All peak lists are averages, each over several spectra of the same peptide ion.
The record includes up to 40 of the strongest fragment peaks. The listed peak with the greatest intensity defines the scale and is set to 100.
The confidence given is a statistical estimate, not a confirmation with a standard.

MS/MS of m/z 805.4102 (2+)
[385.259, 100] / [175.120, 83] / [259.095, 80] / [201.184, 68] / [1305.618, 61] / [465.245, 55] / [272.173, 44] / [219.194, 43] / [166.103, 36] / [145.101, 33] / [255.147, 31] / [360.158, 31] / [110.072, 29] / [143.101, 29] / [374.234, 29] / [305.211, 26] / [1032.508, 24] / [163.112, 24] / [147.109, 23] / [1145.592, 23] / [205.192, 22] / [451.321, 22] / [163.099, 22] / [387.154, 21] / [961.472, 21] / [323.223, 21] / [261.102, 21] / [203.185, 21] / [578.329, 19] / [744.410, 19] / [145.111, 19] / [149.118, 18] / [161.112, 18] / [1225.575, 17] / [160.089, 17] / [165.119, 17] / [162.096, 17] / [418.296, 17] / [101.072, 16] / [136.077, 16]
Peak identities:
- 175.120: y1 +R
- 272.173: y2 +P
- 385.259: y3 +I
- 744.410: y6 +PFD
- 961.472: y8 +GC[Carbamidomethyl]
- 1032.508: y9 +A
- 1145.592: y10 +I
- 465.245: b1 +[iTRAQ8plex]-C[Carbamidomethyl]
- 578.329: b2 +I
- 1225.575: b8
- 255.147: y2-NH3
- 360.158: int(PFD)
- 305.211: cleaved tag
Putative peptide: [iTRAQ8plex]-C[Carbamidomethyl]IAGC[Carbamidomethyl]PFDIPR
How sure: 99%
Modifications: an iTRAQ 8-plex tag on the N-terminus, carbamidomethylation on C1 and carbamidomethylation on C5 | Chemical formula: C63[13C]7H112N19[15N]O19S2 | Taxon: Escherichia coli | Stretches of unproven order: G4-C5, P6-D8

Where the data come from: Organism(s): Escherichia coli. Fragmented by HCD.